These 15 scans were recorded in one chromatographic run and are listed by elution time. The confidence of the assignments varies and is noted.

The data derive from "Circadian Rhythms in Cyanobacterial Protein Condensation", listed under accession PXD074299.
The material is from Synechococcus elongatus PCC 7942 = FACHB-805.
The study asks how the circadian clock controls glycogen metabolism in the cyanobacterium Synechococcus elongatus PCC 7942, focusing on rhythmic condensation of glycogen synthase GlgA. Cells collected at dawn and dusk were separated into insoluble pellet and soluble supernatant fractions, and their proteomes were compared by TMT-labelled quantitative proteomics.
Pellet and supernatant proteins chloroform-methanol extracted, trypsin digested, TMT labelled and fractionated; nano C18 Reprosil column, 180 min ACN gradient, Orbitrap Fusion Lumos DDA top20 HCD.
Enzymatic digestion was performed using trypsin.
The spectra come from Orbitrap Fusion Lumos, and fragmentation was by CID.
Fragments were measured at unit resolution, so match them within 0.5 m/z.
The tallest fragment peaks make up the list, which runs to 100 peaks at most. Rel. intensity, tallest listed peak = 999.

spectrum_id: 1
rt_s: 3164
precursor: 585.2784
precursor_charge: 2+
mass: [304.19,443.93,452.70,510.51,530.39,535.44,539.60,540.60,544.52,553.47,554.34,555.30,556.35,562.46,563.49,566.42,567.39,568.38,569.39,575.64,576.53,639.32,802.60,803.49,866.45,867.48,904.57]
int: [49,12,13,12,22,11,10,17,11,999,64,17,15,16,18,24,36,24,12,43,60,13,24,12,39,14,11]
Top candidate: no reliable match

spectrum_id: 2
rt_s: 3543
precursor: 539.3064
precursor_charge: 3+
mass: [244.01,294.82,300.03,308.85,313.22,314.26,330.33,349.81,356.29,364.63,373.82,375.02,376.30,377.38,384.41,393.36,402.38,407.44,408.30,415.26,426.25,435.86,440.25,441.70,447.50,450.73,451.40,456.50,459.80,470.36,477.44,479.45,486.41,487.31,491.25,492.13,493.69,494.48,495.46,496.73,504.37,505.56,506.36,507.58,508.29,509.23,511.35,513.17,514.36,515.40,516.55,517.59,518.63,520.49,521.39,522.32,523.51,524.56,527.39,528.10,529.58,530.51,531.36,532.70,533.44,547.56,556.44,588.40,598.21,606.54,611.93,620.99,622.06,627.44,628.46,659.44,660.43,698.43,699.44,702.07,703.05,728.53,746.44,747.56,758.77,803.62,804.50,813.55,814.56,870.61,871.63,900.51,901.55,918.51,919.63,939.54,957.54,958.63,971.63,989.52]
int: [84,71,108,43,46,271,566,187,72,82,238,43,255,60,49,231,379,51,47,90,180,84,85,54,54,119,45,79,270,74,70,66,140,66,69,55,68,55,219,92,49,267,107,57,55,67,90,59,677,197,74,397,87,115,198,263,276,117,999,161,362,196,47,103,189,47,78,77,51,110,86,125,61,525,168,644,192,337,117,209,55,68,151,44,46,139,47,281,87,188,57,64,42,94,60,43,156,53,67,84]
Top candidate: [+229.1629]-GQVIADGSAT[-18.0106]EK[+229.1629]
Certainty: likely, 70%
Lower-ranked matches: [+229.1629]-GQVIADGSATE[-18.0106]K[+229.1629] (unlikely, 15%); [+229.1629]-GQVIADGS[-18.0106]ATEK[+229.1629] (unlikely, 5%)
The peaks do not settle the modification site.
Matched peaks, assuming the first: {"376.30": "y_1", "588.40": "y_3", "659.44": "y_4", "330.33": "y_4^2+", "746.44": "y_5", "373.82": "y_5^2+", "803.62": "y_6", "402.38": "y_6^2+", "918.51": "y_7", "459.80": "y_7^2+", "989.52": "y_8", "495.46": "y_8^2+", "415.26": "b_2", "514.36": "b_3", "627.44": "b_4", "698.43": "b_5", "813.55": "b_6", "870.61": "b_7", "435.86": "b_7^2+", "957.54": "b_8", "620.99": "b_11^2+", "900.51": "y_7-H2O", "939.54": "b_8-H2O", "486.41": "a_3 or y_8-H2O^2+", "533.44": "p-H2O^3+", "377.38": "y_1 M+1", "515.40": "b_3 M+1", "628.46": "b_4 M+1", "660.43": "y_4 M+1", "699.44": "b_5 M+1", "747.56": "y_5 M+1", "804.50": "y_6 M+1", "814.56": "b_6 M+1", "871.63": "b_7 M+1", "901.55": "y_7-H2O M+1", "919.63": "y_7 M+1", "958.63": "b_8 M+1"}

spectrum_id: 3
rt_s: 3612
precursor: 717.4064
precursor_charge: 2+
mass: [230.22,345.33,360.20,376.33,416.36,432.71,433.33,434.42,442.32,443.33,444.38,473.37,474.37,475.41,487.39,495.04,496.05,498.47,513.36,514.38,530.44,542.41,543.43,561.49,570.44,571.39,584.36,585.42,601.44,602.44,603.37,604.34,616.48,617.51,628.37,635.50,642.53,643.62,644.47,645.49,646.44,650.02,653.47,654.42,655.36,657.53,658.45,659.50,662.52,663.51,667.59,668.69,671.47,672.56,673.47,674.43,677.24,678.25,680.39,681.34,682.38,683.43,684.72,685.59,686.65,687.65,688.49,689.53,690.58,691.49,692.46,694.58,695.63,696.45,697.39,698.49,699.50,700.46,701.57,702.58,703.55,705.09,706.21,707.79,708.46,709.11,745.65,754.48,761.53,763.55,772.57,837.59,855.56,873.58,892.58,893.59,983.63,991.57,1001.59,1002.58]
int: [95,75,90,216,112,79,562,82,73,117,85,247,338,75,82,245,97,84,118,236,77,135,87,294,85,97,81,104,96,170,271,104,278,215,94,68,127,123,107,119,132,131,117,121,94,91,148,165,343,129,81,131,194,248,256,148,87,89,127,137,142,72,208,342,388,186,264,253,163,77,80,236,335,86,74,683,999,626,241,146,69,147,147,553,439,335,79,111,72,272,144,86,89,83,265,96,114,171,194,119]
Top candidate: LSEIVETTQGK[+229.1629]
Certainty: confident, 99%
Matched peaks: {"376.33": "y_1", "433.33": "y_2", "561.49": "y_3", "662.52": "y_4", "763.55": "y_5", "892.58": "y_6", "991.57": "y_7", "443.33": "b_4", "542.41": "b_5", "671.47": "b_6", "772.57": "b_7", "873.58": "b_8", "1001.59": "b_9", "416.36": "y_2-NH3", "645.49": "y_4-NH3", "745.65": "y_5-H2O", "653.47": "b_6-H2O", "754.48": "b_7-H2O", "855.56": "b_8-H2O", "983.63": "b_9-H2O", "708.46": "p-H2O^2+", "434.42": "y_2 M+1", "663.51": "y_4 M+1", "893.59": "y_6 M+1", "1002.58": "b_9 M+1"}

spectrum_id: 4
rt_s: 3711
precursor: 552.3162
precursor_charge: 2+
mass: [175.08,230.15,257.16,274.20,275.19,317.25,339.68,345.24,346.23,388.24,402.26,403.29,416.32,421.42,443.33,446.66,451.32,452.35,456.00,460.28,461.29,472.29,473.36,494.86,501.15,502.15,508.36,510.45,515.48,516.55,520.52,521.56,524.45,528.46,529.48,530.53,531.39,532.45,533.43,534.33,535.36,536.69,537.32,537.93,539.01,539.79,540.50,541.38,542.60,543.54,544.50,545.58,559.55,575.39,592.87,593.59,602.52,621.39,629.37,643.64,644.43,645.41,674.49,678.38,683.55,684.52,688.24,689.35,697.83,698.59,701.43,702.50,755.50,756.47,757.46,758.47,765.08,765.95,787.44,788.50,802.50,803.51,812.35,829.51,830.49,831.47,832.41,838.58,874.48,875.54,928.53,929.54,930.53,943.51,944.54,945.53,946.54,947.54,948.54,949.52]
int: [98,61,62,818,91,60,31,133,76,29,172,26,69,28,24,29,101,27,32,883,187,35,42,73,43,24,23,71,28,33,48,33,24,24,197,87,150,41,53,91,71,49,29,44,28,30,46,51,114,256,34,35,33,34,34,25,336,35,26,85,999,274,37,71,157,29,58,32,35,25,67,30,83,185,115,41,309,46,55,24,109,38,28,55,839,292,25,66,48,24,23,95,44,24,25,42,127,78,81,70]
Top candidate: [+229.1629]-SVLN[+0.9840]GEVR
Certainty: confident, 99%
Matched peaks: {"175.08": "y_1", "274.20": "y_2", "403.29": "y_3", "460.28": "y_4", "575.39": "y_5", "787.44": "y_7", "317.25": "b_1", "416.32": "b_2", "529.48": "b_3", "644.43": "b_4", "701.43": "b_5", "830.49": "b_6", "929.54": "b_7", "257.16": "y_2-NH3", "388.24": "a_2", "802.50": "a_6", "543.54": "p-H2O^2+", "461.29": "y_4 M+1", "530.53": "b_3 M+1", "645.41": "b_4 M+1", "702.50": "b_5 M+1", "788.50": "y_7 M+1", "831.47": "b_6 M+1", "930.53": "b_7 M+1"}

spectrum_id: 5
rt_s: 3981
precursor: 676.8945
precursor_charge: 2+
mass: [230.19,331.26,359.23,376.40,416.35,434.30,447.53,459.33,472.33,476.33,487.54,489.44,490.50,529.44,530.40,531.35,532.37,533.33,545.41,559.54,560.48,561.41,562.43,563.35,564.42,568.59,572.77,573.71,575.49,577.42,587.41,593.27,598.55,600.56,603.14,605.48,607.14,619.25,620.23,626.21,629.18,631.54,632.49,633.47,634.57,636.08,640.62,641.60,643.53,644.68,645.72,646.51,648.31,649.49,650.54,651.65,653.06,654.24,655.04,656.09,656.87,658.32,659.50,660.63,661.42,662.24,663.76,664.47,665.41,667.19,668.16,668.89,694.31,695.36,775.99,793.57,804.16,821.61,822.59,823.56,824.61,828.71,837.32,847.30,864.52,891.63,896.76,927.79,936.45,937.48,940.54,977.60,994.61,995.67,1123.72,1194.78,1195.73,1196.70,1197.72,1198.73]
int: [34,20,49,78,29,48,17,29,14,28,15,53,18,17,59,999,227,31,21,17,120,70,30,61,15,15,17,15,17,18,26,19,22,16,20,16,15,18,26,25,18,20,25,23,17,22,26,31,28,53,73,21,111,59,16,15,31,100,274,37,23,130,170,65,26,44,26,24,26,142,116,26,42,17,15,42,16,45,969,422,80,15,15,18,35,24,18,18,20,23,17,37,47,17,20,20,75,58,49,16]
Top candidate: [+229.1629]-EGN[+0.9840]YVALK[+229.1629]
Certainty: confident, 99%
Matched peaks: {"376.40": "y_1", "489.44": "y_2", "560.48": "y_3", "659.50": "y_4", "822.59": "y_5", "994.61": "y_7", "416.35": "b_2", "531.35": "b_3", "694.31": "b_4", "793.57": "b_5", "864.52": "b_6", "331.26": "a_1", "490.50": "y_2 M+1", "532.37": "b_3 M+1", "660.63": "y_4 M+1", "695.36": "b_4 M+1", "823.56": "y_5 M+1", "995.67": "y_7 M+1"}

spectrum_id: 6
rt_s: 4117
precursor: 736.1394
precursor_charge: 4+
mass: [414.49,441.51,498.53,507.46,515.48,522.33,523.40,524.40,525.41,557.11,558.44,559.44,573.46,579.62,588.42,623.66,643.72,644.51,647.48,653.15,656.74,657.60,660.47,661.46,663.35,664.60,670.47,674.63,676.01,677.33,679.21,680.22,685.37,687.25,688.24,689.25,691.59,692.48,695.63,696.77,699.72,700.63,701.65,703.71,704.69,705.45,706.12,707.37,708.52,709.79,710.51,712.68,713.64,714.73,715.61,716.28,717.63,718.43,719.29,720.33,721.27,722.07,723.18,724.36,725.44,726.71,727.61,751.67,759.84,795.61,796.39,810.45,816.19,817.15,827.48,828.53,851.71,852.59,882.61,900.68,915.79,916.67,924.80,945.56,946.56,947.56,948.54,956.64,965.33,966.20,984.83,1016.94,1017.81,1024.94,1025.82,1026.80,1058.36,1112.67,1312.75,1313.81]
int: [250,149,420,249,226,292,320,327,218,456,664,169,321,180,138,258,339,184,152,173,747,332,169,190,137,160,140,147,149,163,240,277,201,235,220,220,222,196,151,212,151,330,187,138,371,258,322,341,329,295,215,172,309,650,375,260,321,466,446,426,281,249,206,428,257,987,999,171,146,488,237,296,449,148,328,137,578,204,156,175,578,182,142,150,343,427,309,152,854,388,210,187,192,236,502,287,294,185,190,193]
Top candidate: [+229.1629]-QTVPGSTIVQAEQQDRFPQQGELR
Certainty: confident, 99%
Matched peaks: {"827.48": "y_7", "751.67": "y_12^2+", "816.19": "y_13^2+", "851.71": "y_14^2+", "915.79": "y_15^2+", "965.33": "y_16^2+", "643.72": "y_16^3+", "795.61": "y_21^3+", "558.44": "b_3", "900.68": "b_7", "1112.67": "b_9", "984.83": "b_16^2+", "1058.36": "b_17^2+", "810.45": "y_7-NH3", "559.44": "b_3 M+1", "828.53": "y_7 M+1"}

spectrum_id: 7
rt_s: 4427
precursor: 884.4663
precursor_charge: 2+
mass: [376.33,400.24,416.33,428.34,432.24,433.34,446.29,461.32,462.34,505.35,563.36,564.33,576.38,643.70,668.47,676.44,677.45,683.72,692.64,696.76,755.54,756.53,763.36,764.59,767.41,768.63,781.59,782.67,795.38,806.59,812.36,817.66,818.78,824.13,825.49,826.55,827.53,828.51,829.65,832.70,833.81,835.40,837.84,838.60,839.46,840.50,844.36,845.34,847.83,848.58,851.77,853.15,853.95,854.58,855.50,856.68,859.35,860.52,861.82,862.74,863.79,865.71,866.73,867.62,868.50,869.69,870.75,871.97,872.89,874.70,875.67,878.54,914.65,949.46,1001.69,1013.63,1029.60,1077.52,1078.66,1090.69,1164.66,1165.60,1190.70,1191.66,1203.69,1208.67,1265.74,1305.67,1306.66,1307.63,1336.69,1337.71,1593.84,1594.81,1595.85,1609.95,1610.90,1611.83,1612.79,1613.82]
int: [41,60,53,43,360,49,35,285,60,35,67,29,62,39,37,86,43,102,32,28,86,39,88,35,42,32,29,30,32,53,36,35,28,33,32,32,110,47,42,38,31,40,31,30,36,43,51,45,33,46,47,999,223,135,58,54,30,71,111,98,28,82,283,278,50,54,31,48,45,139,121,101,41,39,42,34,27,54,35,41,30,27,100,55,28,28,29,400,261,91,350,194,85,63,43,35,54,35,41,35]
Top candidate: [+229.1629]-SN[+0.9840]ATYFVSYEK[+229.1629]
Certainty: likely, 80%
Matched peaks: {"376.33": "y_1", "505.35": "y_2", "668.47": "y_3", "755.54": "y_4", "854.58": "y_5", "1001.69": "y_6", "1164.66": "y_7", "1265.74": "y_8", "1336.69": "y_9", "432.24": "b_2", "767.41": "b_5", "914.65": "b_6", "1013.63": "b_7", "576.38": "a_4", "433.34": "b_2 M+1", "756.53": "y_4 M+1", "855.50": "y_5 M+1", "1165.60": "y_7 M+1", "1337.71": "y_9 M+1"}

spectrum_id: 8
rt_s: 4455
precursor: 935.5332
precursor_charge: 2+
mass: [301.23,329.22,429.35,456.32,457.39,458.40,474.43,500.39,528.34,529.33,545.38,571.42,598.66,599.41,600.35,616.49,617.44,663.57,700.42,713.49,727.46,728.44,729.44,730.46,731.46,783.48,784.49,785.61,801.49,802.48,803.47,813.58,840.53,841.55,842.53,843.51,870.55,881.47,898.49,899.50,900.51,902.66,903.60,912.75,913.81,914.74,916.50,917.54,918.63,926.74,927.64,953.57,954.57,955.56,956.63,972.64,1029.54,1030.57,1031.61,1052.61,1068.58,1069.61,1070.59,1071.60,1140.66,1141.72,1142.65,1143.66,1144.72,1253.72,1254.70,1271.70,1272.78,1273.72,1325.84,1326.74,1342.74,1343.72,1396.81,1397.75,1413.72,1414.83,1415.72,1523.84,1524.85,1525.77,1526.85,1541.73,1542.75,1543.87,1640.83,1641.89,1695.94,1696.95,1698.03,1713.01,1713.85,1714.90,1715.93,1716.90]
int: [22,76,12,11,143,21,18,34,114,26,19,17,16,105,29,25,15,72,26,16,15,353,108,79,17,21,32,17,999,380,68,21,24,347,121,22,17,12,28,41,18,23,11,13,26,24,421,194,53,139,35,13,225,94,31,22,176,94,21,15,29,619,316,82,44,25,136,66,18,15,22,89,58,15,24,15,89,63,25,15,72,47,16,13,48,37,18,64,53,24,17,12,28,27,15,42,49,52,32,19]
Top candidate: [+229.1629]-VQAAEIIN[+0.9840]ANAASLVR
Certainty: confident, 99%
Matched peaks: {"545.38": "y_5", "616.49": "y_6", "730.46": "y_7", "801.49": "y_8", "916.50": "y_9", "1029.54": "y_10", "1142.65": "y_11", "1271.70": "y_12", "1342.74": "y_13", "1413.72": "y_14", "329.22": "b_1", "457.39": "b_2", "528.34": "b_3", "599.41": "b_4", "728.44": "b_5", "841.55": "b_6", "954.57": "b_7", "1069.61": "b_8", "1140.66": "b_9", "1396.81": "b_12", "1695.94": "b_15", "783.48": "y_8-H2O", "784.49": "y_8-NH3", "898.49": "y_9-H2O", "899.50": "y_9-NH3", "1524.85": "y_15-NH3", "301.23": "a_1", "429.35": "a_2", "500.39": "a_3", "700.42": "a_5", "813.58": "a_6", "926.74": "p-H2O^2+", "458.40": "b_2 M+1", "529.33": "b_3 M+1", "600.35": "b_4 M+1", "729.44": "b_5 M+1", "731.46": "y_7 M+1", "785.61": "y_8-NH3 M+1", "802.48": "y_8 M+1", "842.53": "b_6 M+1", "900.51": "y_9-NH3 M+1", "917.54": "y_9 M+1", "955.56": "b_7 M+1", "1030.57": "y_10 M+1", "1070.59": "b_8 M+1", "1141.72": "b_9 M+1", "1143.66": "y_11 M+1", "1272.78": "y_12 M+1", "1343.72": "y_13 M+1", "1397.75": "b_12 M+1", "1414.83": "y_14 M+1", "1525.77": "y_15-NH3 M+1", "1696.95": "b_15 M+1"}

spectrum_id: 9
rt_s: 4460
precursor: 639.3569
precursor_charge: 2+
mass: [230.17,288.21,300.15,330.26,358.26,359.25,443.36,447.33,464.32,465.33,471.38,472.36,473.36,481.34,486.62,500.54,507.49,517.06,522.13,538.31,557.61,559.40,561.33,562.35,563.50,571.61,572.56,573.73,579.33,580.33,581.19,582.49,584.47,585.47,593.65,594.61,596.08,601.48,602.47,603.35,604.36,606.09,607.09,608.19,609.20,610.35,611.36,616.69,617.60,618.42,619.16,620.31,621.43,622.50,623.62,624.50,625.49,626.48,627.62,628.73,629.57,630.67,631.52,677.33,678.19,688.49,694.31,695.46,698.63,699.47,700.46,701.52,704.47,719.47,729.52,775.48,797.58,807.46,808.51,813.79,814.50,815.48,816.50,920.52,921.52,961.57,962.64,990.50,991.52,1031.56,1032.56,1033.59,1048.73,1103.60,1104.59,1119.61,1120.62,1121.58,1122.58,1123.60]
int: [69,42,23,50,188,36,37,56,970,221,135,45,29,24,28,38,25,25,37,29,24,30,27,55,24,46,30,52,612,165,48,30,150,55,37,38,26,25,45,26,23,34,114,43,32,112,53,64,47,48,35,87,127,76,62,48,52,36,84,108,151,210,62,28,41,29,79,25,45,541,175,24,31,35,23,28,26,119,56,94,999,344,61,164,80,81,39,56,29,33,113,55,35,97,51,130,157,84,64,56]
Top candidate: [+229.1629]-QLIN[+0.9840]DFAAR
Certainty: confident, 99%
Matched peaks: {"464.32": "y_4", "579.33": "y_5", "694.31": "y_6", "807.46": "y_7", "920.52": "y_8", "358.26": "b_1", "471.38": "b_2", "584.47": "b_3", "699.47": "b_4", "814.50": "b_5", "961.57": "b_6", "1032.56": "b_7", "1103.60": "b_8", "561.33": "y_5-H2O", "677.33": "y_6-NH3", "330.26": "a_1", "443.36": "a_2", "630.67": "p-H2O^2+", "359.25": "b_1 M+1", "465.33": "y_4 M+1", "472.36": "b_2 M+1", "580.33": "y_5 M+1", "585.47": "b_3 M+1", "695.46": "y_6 M+1", "700.46": "b_4 M+1", "808.51": "y_7 M+1", "815.48": "b_5 M+1", "921.52": "y_8 M+1", "962.64": "b_6 M+1", "1033.59": "b_7 M+1", "1104.59": "b_8 M+1"}

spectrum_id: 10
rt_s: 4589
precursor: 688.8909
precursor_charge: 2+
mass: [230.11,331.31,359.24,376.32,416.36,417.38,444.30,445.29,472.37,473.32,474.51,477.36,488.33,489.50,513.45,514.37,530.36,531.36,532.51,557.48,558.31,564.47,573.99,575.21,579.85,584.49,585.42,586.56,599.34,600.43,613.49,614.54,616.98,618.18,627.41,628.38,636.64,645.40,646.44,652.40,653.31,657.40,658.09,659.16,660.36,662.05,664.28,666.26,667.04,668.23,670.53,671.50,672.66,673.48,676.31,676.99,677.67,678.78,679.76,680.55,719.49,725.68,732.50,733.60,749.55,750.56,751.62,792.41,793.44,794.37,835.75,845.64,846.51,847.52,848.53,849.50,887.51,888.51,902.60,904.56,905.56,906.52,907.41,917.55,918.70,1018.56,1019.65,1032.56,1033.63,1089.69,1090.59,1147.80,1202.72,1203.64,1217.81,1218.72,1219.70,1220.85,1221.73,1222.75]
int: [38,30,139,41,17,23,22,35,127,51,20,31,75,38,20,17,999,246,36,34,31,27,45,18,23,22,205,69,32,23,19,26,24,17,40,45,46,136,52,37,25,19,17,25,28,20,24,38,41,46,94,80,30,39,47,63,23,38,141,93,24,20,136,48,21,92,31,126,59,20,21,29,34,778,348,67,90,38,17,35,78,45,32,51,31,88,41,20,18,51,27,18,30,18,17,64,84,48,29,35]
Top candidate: [+229.1629]-ELLFN[+0.9840]GGQLR
Certainty: confident, 98%
Matched peaks: {"416.36": "y_3", "473.32": "y_4", "530.36": "y_5", "645.40": "y_6", "792.41": "y_7", "905.56": "y_8", "1018.56": "y_9", "359.24": "b_1", "472.37": "b_2", "585.42": "b_3", "732.50": "b_4", "847.52": "b_5", "904.56": "b_6", "1089.69": "b_8", "1202.72": "b_9", "627.41": "y_6-H2O", "628.38": "y_6-NH3", "887.51": "b_6-NH3", "331.31": "a_1", "444.30": "a_2", "557.48": "a_3", "679.76": "p-H2O^2+", "474.51": "y_4 M+1", "531.36": "y_5 M+1", "586.56": "b_3 M+1", "646.44": "y_6 M+1", "733.60": "b_4 M+1", "793.44": "y_7 M+1", "848.53": "b_5 M+1", "906.52": "y_8 M+1", "1019.65": "y_9 M+1", "1090.59": "b_8 M+1", "1203.64": "b_9 M+1"}

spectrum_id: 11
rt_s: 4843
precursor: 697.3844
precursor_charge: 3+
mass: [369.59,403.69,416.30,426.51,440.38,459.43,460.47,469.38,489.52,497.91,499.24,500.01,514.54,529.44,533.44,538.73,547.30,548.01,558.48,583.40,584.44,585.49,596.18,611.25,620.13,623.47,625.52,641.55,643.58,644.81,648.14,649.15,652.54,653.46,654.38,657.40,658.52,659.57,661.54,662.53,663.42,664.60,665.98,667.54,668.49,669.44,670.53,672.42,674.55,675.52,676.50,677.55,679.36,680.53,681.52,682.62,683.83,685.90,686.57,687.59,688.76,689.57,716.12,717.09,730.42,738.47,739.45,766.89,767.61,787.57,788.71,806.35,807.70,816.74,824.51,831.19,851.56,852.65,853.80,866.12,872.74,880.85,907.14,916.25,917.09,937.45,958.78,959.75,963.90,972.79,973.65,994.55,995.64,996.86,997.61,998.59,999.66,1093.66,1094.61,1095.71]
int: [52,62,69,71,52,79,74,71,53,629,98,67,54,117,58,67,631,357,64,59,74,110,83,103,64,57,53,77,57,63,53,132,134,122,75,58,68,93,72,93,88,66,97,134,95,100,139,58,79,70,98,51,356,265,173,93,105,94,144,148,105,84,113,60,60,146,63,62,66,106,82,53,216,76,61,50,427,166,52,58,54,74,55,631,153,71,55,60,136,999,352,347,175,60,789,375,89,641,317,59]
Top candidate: [+229.1629]-ETYNSLGVPIGATVQAIQ
Certainty: probable, 90%
Matched peaks: {"459.43": "y_4", "558.48": "y_5", "659.57": "y_6", "730.42": "y_7", "787.57": "y_8", "997.61": "y_10", "623.47": "b_3", "824.51": "b_5", "937.45": "b_6", "994.55": "b_7", "1093.66": "b_8", "596.18": "b_9^2+", "652.54": "b_10^2+", "916.25": "b_16^2+", "972.79": "b_17^2+", "995.64": "b_7 M+1", "998.59": "y_10 M+1", "1094.61": "b_8 M+1"}

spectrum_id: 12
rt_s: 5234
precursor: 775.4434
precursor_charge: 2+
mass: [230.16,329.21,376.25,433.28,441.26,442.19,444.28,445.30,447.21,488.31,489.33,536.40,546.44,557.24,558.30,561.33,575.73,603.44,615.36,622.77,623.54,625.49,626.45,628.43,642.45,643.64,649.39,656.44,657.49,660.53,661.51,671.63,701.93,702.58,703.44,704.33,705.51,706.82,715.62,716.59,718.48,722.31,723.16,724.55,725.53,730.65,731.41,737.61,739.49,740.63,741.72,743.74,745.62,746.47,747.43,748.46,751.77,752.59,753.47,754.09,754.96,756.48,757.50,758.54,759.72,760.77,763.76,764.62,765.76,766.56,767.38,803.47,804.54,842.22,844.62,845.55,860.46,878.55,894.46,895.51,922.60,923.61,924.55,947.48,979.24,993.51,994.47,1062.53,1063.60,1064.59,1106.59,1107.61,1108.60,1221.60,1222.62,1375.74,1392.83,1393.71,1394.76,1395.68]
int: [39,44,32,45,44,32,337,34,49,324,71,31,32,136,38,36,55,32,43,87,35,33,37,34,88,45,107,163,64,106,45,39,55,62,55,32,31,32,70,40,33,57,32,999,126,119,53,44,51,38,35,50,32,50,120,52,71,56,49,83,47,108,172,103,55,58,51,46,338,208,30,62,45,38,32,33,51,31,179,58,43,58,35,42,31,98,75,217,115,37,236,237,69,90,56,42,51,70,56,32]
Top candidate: [+229.1629]-VDLVFGSN[+0.9840]SILR
Certainty: confident, 99%
Matched peaks: {"488.31": "y_4", "603.44": "y_5", "747.43": "y_7", "894.46": "y_8", "993.51": "y_9", "1106.59": "y_10", "1221.60": "y_11", "329.21": "b_1", "444.28": "b_2", "557.24": "b_3", "656.44": "b_4", "803.47": "b_5", "860.46": "b_6", "947.48": "b_7", "1062.53": "b_8", "1375.74": "b_11", "628.43": "a_4", "445.30": "b_2 M+1", "489.33": "y_4 M+1", "558.30": "b_3 M+1", "657.49": "b_4 M+1", "748.46": "y_7 M+1", "895.51": "y_8 M+1", "994.47": "y_9 M+1", "1063.60": "b_8 M+1", "1222.62": "y_11 M+1"}

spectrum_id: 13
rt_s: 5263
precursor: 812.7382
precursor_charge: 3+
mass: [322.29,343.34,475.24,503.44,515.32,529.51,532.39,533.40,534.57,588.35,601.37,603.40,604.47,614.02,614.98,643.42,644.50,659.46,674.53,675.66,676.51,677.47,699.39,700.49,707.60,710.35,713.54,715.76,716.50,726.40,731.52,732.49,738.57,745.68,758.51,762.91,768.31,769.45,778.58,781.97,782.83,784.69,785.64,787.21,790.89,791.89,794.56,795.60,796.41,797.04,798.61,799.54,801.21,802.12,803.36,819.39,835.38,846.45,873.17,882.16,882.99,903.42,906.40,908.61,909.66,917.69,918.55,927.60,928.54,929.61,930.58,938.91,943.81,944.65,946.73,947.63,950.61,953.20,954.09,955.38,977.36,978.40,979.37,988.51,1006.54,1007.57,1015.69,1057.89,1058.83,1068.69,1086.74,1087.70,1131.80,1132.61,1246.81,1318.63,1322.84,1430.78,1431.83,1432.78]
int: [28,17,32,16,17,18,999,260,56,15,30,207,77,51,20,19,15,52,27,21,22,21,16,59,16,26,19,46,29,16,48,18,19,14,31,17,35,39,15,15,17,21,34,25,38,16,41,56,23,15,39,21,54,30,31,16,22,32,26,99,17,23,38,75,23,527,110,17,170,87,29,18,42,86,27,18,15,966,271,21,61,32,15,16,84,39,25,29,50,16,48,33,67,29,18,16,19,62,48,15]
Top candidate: [+229.1629]-LWNN[+0.9840]GISAC[+57.0215]AIC[+57.0215]DGAAPIFR
Certainty: probable, 85%
Lower-ranked matches: [+229.1629]-LWN[+0.9840]NGISAC[+57.0215]AIC[+57.0215]DGAAPIFR (unlikely, 10%)
The peaks do not settle the modification site.
Matched peaks, assuming the first: {"322.29": "y_2", "532.39": "y_4", "603.40": "y_5", "674.53": "y_6", "731.52": "y_7", "846.45": "y_8", "1006.54": "y_9", "758.51": "b_4", "928.54": "b_6", "1015.69": "b_7", "1086.74": "b_8", "659.46": "b_10^2+", "1430.78": "b_11", "882.16": "b_14^2+", "917.69": "b_15^2+", "953.20": "b_16^2+", "533.40": "y_4 M+1", "604.47": "y_5 M+1", "732.49": "y_7 M+1", "929.61": "b_6 M+1", "1007.57": "y_9 M+1", "1087.70": "b_8 M+1", "1431.83": "b_11 M+1"}

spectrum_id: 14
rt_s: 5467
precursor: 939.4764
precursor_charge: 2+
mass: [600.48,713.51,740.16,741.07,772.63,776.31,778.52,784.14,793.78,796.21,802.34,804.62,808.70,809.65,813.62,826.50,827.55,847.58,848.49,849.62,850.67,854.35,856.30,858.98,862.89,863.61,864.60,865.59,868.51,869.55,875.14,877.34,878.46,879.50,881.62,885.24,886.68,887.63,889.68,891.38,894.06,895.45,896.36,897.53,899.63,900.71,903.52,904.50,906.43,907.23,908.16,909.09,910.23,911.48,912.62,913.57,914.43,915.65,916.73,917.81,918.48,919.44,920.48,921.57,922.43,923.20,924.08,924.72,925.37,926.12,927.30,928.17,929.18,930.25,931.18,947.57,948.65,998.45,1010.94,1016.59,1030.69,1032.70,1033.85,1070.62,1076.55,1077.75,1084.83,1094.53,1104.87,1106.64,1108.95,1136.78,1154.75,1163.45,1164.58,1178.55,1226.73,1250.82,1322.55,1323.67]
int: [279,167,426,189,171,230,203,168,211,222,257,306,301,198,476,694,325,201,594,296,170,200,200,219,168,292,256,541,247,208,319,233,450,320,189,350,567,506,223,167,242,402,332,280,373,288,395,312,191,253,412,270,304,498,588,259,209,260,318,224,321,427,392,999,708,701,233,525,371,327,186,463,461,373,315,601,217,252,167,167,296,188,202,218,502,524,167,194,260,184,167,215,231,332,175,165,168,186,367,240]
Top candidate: [+229.1629]-LGTVTFVESSGGGGFFS
Certainty: possible, 50%
Matched peaks: {"802.34": "y_9", "600.48": "b_4", "848.49": "b_6", "947.57": "b_7", "1076.55": "b_8", "1250.82": "b_10", "849.62": "b_6 M+1", "948.65": "b_7 M+1"}

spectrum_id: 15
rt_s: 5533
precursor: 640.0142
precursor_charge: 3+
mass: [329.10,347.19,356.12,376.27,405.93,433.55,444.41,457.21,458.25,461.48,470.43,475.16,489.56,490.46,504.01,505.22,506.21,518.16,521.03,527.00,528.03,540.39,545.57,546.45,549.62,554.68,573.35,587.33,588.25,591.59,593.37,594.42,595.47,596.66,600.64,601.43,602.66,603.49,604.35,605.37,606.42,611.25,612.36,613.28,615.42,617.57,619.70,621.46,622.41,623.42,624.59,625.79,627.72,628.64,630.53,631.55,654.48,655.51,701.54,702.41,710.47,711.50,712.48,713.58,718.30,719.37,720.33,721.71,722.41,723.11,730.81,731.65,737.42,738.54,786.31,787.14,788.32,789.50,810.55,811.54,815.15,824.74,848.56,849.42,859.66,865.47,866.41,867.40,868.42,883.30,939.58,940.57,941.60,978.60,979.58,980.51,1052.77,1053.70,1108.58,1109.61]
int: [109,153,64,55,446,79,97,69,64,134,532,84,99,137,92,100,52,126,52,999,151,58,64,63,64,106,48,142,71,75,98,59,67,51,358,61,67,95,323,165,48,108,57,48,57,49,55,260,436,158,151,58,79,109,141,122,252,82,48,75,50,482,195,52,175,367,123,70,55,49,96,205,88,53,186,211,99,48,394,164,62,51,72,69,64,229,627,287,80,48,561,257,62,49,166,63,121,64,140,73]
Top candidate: no reliable match